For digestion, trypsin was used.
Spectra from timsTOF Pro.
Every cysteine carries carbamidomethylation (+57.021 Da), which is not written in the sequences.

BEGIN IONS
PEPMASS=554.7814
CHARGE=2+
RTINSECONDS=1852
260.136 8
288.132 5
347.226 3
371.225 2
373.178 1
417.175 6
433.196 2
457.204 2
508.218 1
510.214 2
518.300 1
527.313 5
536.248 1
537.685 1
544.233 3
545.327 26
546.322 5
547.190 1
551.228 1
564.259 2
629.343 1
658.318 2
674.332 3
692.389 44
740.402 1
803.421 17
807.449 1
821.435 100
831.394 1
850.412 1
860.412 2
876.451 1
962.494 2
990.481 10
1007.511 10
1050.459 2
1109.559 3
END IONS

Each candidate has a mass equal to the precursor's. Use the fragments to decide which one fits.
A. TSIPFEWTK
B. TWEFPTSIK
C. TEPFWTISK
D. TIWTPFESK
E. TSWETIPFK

Chosen: B (TWEFPTSIK).

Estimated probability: 0.99
Fragment matches:
mz,ion
260.136,a2
288.132,b2
347.226,y3
417.175,b3
527.313,y5-H2O
545.327,y5
692.389,y6
803.421,y7-H2O
821.435,y7
990.481,y8-NH3
1007.511,y8